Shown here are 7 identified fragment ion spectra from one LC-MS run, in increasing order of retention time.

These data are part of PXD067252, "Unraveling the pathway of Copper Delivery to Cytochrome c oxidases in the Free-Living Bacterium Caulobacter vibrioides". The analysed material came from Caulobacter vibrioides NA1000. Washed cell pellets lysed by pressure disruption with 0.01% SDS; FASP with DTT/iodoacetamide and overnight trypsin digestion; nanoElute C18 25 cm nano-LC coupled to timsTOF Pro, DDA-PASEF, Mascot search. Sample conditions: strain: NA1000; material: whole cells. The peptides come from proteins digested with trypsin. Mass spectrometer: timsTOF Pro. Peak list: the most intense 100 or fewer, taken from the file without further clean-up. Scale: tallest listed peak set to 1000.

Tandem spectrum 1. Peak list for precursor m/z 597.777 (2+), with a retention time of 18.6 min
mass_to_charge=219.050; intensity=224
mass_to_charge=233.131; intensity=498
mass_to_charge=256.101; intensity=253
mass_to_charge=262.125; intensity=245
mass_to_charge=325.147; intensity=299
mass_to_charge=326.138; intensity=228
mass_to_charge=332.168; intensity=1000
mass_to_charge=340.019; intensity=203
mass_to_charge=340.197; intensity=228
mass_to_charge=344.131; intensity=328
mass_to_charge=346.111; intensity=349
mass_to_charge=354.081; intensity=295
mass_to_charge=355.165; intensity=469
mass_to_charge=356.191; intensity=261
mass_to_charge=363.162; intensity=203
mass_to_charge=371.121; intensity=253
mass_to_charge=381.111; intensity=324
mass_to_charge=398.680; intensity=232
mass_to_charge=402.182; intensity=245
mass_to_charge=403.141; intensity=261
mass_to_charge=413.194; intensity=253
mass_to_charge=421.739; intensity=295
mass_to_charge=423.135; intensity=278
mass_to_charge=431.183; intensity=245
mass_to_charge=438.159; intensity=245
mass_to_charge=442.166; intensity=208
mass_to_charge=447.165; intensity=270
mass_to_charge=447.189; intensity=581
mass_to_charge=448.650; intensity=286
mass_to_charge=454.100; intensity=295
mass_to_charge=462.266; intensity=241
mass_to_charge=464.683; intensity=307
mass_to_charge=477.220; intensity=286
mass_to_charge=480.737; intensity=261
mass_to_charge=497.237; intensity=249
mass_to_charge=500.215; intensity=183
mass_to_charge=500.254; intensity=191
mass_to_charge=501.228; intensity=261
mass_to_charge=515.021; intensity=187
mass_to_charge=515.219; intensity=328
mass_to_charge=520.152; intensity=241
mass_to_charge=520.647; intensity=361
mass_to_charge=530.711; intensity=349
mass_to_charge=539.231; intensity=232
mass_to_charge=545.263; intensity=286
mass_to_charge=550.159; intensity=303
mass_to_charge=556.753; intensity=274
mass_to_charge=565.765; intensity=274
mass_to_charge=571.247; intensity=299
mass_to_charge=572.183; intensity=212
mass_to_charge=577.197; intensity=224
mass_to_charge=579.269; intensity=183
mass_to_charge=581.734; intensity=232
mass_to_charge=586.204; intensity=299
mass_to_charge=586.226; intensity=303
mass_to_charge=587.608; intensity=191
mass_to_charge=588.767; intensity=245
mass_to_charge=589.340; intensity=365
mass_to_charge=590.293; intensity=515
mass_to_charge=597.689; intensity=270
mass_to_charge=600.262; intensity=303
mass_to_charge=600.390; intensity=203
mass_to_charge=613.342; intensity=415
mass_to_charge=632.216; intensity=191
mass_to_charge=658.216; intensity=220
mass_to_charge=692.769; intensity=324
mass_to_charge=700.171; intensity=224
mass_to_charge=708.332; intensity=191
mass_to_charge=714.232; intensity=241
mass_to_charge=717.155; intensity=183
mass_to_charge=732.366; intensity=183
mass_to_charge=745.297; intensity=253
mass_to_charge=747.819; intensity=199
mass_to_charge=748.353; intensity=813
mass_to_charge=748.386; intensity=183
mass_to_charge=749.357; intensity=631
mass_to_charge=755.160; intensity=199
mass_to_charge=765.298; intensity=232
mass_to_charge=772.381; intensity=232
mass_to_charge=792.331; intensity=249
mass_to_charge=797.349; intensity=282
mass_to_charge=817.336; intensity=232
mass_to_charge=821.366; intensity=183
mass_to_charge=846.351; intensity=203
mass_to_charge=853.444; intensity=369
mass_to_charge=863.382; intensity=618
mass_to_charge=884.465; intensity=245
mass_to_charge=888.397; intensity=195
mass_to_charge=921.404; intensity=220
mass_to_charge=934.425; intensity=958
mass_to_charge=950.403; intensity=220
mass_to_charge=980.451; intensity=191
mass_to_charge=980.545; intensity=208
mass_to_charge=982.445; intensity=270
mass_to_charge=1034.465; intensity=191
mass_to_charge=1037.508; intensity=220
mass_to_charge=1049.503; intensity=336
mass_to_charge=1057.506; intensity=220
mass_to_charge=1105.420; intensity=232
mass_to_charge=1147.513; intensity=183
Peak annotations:
590.29: y6
748.35: y8 +AS
863.38: y9 +D
934.43: y10 +A
332.17: b3 +M(ox)LA
447.19: b4 +D
846.35: y9-NH3
500.22: b5-H2O
233.13: a2
588.77: parent-H2O(2+)
749.36: y8 13C
Rank 1: M(ox)LADASGVSGDR
Confidence in the match: good, 90%
Other candidates: none
Theoretical neutral mass: 1193.5347 Da
Bonds covered: 4 of 11
Species: Caulobacter vibrioides

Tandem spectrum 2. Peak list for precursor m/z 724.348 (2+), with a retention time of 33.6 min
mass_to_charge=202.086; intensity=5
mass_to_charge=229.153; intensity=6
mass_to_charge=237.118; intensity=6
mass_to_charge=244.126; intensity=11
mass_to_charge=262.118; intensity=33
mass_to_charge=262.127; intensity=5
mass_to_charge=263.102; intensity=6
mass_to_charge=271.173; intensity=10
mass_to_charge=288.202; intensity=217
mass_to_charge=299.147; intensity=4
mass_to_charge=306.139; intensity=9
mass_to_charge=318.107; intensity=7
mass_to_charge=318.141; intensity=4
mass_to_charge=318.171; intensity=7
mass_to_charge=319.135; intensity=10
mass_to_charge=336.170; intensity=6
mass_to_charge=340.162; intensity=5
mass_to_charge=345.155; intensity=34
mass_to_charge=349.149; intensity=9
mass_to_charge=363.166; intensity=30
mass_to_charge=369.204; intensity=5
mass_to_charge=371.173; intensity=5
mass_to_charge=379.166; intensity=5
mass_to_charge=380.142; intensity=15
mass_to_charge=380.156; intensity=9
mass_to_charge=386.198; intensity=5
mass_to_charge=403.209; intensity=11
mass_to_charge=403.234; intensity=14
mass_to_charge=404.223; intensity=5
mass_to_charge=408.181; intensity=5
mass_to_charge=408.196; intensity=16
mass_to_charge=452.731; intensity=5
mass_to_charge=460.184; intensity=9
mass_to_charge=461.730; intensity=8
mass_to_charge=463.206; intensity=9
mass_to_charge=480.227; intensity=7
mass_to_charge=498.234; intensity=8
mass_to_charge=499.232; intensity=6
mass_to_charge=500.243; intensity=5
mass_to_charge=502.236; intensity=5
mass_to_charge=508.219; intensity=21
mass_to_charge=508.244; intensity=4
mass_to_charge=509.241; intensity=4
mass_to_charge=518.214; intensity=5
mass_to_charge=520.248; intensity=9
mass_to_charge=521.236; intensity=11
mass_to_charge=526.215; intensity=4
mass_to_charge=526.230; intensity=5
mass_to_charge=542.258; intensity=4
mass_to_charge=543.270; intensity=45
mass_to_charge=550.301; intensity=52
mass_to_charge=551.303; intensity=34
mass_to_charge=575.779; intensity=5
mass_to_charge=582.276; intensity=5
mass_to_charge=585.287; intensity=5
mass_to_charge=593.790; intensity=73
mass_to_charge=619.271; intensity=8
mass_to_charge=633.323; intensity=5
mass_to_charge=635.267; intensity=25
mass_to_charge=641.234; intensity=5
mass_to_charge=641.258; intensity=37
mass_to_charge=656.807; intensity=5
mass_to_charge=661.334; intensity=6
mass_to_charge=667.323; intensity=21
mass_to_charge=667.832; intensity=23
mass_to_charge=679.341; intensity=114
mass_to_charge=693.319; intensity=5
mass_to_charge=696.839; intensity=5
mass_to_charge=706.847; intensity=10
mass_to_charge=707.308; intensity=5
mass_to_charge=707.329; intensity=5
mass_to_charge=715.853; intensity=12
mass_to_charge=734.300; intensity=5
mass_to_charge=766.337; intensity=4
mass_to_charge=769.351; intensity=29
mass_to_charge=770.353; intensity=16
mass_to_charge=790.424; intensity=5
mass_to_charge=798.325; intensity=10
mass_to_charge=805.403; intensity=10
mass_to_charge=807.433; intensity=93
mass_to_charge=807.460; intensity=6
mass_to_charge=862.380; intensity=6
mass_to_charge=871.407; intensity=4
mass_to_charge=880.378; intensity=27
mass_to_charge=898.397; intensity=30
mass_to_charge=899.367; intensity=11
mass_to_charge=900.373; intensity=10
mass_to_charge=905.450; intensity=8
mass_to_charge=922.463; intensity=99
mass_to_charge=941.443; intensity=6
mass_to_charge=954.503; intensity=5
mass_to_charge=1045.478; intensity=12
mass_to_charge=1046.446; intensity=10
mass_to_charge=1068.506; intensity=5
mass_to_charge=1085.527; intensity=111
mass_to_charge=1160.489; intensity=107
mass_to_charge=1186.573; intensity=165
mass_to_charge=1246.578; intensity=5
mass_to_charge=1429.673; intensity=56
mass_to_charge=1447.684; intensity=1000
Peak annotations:
288.20: y2 +IR
403.23: y3 +D
550.30: y4 +F
679.34: y5 +E
807.43: y6 +K
404.22: y6(2+)
922.46: y7 +D
461.73: y7(2+)
1085.53: y8 +Y
543.27: y8(2+)
1186.57: y9 +T
593.79: y9(2+)
667.32: y10(2+) +F
262.12: b3 +GGF
363.17: b4 +T
526.23: b5 +Y
641.26: b6 +D
769.35: b7 +K
898.40: b8 +E
1045.48: b9 +F
1160.49: b10 +D
271.17: y2-NH3
386.20: y3-NH3
661.33: y5-H2O
790.42: y6-NH3
905.45: y7-NH3
452.73: y7-H2O(2+)
1068.51: y8-NH3
585.29: y9-NH3(2+)
345.16: b4-H2O
508.22: b5-H2O
880.38: b8-H2O
498.23: a5
1447.68: parent
263.10: int(FD)
508.24: int(TYDK)
551.30: y4 13C
770.35: b7 13C
Rank 1: GGFTYDKEFDIR
Confidence in the match: firm, 99%
Other candidates: none
Theoretical neutral mass: 1446.6779 Da
Bonds covered: 9 of 11
Species: Caulobacter vibrioides

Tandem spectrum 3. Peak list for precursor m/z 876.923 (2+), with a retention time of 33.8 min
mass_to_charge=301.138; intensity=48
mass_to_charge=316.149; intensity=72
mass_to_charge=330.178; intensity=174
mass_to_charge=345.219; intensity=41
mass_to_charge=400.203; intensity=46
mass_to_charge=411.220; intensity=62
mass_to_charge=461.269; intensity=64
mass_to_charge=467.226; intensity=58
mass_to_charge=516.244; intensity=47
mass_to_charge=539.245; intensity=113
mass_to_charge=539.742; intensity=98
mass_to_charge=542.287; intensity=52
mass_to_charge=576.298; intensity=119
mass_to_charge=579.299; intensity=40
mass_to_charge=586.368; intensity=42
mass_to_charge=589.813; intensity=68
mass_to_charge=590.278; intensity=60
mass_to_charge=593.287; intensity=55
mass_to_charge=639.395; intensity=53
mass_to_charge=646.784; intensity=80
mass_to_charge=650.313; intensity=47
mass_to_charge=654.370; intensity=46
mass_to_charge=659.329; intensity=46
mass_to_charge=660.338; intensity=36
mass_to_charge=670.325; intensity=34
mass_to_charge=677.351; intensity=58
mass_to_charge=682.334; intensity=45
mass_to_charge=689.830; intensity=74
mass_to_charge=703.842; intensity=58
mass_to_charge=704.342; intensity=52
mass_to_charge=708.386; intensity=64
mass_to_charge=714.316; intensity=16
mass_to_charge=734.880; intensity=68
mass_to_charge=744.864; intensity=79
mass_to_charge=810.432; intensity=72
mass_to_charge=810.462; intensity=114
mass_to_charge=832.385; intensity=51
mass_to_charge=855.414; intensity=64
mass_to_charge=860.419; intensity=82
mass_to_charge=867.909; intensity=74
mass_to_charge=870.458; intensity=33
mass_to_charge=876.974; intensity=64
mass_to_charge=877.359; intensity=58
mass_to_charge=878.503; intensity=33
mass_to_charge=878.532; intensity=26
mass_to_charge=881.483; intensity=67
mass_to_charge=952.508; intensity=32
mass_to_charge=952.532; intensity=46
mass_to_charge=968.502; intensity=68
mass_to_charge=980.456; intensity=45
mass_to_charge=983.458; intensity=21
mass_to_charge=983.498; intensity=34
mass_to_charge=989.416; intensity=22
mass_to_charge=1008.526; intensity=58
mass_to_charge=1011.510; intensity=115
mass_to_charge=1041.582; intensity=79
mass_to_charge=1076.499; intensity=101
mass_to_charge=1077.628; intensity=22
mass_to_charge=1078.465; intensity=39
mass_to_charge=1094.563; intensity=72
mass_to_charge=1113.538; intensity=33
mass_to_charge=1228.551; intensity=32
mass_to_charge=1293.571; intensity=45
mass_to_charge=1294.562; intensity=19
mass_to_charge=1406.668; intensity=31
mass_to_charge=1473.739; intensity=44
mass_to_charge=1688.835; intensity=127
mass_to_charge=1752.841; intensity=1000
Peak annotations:
714.32: y6
1076.50: y10
646.78: y12(2+) +DT
461.27: b4
576.30: b5 +D
677.35: b6 +T
968.50: b9 +PGH
1113.54: y11-CH4SO
330.18: b3-H2O
659.33: b6-H2O
867.91: parent-H2O(2+)
660.34: b6-H2O 13C
Rank 1: VTFLDTPGHAAFSSM(ox)R
Confidence in the match: good, 90%
Other candidates: none
Theoretical neutral mass: 1751.8301 Da
Bonds covered: 5 of 15
Species: Caulobacter vibrioides

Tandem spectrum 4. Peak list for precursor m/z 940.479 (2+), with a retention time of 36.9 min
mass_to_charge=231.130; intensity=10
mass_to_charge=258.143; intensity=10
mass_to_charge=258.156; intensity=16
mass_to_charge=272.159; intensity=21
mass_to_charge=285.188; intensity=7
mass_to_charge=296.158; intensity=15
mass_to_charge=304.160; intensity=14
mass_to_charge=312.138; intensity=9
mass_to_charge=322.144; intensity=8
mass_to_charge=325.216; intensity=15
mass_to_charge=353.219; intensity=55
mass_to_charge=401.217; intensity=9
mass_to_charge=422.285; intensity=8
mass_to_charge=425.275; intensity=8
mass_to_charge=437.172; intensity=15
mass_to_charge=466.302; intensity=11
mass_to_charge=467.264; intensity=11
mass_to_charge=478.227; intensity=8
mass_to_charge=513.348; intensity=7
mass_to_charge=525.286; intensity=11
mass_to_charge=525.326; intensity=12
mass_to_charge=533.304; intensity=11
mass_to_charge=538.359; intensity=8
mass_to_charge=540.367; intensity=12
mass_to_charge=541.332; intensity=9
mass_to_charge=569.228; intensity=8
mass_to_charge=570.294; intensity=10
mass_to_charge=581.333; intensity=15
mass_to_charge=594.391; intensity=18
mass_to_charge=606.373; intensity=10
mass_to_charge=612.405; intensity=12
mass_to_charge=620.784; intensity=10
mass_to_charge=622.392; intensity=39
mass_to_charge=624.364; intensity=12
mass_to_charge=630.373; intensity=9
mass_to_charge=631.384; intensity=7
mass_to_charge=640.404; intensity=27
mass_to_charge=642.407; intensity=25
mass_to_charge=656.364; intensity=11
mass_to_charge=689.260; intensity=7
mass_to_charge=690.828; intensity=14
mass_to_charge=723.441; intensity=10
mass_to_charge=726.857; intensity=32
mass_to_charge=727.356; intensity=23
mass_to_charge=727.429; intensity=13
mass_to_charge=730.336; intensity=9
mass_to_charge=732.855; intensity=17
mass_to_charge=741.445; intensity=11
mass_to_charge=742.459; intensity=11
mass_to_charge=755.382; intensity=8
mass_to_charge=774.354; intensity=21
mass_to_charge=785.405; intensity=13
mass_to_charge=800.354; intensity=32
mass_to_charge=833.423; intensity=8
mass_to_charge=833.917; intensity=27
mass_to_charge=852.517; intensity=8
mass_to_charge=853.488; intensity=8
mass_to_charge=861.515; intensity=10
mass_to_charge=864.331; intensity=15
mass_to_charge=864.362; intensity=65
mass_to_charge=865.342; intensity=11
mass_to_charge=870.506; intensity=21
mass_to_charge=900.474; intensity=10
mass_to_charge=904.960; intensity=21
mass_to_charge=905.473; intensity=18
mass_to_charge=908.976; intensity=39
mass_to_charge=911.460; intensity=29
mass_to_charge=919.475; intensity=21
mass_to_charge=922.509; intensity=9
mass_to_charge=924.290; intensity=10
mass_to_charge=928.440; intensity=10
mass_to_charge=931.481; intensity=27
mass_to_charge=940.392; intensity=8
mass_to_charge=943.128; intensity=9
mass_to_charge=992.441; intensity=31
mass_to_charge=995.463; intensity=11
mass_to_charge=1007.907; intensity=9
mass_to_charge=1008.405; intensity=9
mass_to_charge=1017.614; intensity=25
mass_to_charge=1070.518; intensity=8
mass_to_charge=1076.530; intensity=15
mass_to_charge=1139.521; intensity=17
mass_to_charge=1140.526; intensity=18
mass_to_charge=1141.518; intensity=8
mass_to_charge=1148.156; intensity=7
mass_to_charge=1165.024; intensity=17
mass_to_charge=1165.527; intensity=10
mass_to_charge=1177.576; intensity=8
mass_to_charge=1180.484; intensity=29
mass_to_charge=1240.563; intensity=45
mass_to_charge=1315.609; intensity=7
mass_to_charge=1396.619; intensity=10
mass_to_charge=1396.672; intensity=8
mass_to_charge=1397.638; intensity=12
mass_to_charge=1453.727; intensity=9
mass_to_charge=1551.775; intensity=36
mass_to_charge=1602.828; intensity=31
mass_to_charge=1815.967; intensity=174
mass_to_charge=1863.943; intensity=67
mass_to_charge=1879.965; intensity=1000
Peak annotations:
864.36: y7
992.44: y8 +K
1139.52: y9 +F
1240.56: y10 +T
620.78: y10(2+)
1396.67: y12 +GV
755.38: y13(2+) +L
833.42: y15(2+) +GV
272.16: b3 +TIG
541.33: b6 +VLG
640.40: b7 +V
741.45: b8 +T
258.16: y2-CH4SO
800.35: y7-CH4SO
353.22: b4-H2O
466.30: b5-H2O
622.39: b7-H2O
723.44: b8-H2O
870.51: b9-H2O
656.36: b13-NH3(2+)
612.41: a7
931.48: parent-H2O(2+)
1879.97: parent
1140.53: y9 13C
Rank 1: TIGVLGVTFKPNTDDM(ox)R
Confidence in the match: good, 90%
Other candidates: none
Theoretical neutral mass: 1878.9509 Da
Bonds covered: 9 of 16

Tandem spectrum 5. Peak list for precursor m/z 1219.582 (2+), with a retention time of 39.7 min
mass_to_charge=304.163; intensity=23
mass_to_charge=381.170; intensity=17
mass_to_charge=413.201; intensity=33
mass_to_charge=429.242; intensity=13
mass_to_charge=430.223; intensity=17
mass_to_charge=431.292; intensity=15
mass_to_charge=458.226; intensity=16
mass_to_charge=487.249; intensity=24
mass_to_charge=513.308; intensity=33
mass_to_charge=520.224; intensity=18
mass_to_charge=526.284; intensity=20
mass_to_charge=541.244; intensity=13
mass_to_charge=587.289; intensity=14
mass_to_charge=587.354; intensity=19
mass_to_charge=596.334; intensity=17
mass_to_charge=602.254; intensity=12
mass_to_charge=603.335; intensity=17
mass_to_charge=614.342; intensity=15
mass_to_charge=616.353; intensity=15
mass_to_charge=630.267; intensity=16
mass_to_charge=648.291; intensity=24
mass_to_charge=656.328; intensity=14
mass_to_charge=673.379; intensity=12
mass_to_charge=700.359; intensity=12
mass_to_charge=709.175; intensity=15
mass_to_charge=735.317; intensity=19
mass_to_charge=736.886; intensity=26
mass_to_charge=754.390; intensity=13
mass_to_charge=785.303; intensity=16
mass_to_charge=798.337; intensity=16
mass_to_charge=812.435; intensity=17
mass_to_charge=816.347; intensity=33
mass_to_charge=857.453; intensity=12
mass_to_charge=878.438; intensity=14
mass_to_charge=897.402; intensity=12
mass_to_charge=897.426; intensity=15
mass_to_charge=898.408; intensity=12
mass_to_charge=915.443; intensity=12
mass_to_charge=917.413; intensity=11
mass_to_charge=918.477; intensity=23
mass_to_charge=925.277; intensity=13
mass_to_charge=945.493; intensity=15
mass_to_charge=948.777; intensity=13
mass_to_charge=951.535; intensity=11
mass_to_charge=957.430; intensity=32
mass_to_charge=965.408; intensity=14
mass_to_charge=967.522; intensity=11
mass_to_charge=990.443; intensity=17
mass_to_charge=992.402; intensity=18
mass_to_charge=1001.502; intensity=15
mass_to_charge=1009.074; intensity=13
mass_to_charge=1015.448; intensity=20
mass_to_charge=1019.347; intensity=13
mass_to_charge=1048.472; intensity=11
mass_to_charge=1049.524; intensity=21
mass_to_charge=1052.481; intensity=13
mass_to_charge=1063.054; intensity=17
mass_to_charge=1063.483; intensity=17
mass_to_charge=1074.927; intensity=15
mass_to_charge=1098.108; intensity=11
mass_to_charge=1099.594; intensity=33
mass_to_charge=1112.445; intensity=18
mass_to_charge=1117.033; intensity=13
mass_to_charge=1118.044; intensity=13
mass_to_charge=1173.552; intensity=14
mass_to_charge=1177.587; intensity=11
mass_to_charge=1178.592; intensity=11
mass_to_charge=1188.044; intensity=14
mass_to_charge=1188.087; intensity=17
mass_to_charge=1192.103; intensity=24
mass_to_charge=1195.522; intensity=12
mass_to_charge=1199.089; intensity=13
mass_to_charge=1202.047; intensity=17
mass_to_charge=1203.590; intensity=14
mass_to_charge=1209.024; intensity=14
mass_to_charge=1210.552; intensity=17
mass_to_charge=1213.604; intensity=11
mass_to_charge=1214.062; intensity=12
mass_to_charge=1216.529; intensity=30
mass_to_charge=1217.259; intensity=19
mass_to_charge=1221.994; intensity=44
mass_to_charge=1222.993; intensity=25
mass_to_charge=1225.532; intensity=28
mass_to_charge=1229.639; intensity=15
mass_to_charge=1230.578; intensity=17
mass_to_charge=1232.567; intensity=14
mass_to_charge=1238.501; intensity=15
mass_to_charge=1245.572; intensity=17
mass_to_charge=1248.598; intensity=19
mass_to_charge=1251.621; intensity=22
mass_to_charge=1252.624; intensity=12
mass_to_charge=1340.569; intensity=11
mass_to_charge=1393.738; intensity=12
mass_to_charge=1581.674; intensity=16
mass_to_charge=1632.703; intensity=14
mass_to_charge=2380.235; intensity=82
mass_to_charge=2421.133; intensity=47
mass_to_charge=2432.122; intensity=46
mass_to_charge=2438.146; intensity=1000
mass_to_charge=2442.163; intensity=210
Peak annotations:
304.16: y2 +ER
520.22: y4 +ES
648.29: y5 +Q
735.32: y6 +S
965.41: y8 +TE
1112.45: y9 +M(ox)
1225.53: y10 +I
1340.57: y11 +D
1581.67: y13 +QI
513.31: b5
614.34: b6 +T
857.45: b8 +GW
1213.60: b11 +QID
596.33: b6-H2O
1210.55: parent-H2O(2+)
2438.15: parent
Rank 1: LASQLTGWQIDIM(ox)TESQESER
Confidence in the match: good, 90%
Other candidates: none
Theoretical neutral mass: 2437.1431 Da
Bonds covered: 11 of 20
Species: Caulobacter vibrioides

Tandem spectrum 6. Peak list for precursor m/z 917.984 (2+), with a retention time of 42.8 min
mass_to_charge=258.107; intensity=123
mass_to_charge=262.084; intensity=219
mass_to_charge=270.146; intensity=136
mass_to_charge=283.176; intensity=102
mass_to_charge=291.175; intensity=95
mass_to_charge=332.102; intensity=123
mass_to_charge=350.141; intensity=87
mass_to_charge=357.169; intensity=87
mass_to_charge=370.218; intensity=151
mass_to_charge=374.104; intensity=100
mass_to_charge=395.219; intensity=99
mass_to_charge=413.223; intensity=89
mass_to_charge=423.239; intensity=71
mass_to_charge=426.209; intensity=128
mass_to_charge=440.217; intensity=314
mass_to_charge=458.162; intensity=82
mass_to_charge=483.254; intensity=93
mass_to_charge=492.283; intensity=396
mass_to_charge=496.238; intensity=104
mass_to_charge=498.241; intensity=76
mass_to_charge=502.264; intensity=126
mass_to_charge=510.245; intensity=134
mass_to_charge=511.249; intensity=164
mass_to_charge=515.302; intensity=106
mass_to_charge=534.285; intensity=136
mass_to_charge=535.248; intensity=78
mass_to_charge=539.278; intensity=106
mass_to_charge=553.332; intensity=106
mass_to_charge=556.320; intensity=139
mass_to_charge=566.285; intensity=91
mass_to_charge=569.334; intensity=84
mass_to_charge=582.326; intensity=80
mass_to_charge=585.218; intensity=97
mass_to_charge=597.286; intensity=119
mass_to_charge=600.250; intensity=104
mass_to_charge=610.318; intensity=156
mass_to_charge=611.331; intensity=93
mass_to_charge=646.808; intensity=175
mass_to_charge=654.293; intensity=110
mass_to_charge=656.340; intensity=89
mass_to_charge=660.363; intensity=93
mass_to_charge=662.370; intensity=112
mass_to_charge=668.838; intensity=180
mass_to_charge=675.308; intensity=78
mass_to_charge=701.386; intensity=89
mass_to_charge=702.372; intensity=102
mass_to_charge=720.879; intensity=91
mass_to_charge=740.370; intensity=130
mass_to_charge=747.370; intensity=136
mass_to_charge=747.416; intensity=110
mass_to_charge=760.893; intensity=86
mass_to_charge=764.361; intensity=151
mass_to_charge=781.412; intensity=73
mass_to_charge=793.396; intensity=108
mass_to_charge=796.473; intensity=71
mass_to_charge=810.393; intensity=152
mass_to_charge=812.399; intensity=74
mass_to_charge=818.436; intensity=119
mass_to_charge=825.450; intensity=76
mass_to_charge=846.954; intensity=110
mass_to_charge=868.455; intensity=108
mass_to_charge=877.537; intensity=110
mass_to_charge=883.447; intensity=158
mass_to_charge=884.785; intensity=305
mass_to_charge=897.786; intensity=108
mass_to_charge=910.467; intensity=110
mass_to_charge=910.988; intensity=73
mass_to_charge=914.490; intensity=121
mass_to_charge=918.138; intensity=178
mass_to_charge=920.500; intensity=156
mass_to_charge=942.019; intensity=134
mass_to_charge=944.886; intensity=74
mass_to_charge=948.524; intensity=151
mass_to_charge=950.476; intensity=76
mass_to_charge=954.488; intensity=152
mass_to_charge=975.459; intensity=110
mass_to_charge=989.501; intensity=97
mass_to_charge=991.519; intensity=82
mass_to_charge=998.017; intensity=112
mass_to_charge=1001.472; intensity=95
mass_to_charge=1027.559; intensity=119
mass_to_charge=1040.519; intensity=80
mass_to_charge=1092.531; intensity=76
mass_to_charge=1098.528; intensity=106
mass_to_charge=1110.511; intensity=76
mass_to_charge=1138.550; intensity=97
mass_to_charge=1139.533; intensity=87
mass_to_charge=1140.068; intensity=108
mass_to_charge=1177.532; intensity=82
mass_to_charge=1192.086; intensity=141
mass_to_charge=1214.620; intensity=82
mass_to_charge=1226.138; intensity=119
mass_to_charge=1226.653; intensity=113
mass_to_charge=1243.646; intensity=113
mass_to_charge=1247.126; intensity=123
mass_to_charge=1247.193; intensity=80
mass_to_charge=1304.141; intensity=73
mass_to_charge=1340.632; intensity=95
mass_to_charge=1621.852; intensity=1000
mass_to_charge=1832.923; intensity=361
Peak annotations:
492.28: y4
825.45: y7 +YGL
1621.85: y15
846.95: y16(2+) +A
440.22: b5
511.25: b6 +A
610.32: b7 +V
810.39: b9 +EA
483.25: a6
582.33: a7
Rank 1: AAAPEAVEAISYGLPTFK
Confidence in the match: good, 90%
Other candidates: none
Theoretical neutral mass: 1833.9513 Da
Bonds covered: 8 of 17
Species: Caulobacter vibrioides

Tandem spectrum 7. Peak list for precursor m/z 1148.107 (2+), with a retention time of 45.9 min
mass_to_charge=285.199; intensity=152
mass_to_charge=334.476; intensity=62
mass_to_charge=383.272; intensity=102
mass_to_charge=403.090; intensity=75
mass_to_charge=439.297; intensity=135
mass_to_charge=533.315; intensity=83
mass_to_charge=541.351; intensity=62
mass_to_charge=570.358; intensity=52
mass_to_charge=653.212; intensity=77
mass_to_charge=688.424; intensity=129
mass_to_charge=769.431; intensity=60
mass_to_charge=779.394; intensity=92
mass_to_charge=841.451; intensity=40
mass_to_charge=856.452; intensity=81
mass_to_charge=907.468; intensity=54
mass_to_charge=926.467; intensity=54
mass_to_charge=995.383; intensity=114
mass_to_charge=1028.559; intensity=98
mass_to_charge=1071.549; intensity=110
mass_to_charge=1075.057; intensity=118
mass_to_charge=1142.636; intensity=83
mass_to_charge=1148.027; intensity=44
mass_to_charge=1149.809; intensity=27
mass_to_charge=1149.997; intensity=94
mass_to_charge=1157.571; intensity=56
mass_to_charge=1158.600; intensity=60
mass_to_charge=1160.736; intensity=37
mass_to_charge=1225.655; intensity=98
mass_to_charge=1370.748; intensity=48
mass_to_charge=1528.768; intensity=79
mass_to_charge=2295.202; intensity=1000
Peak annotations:
779.39: y8
926.47: y9 +F
1225.66: y12 +VTV
383.27: b4
769.43: b7 +WEA
856.45: b8 +S
2295.20: parent
Rank 1: LGLVWEASDVVTVFANAATGFK
Confidence in the match: good, 90%
Other candidates: none
Theoretical neutral mass: 2294.1947 Da
Bonds covered: 6 of 21
Species: Caulobacter vibrioides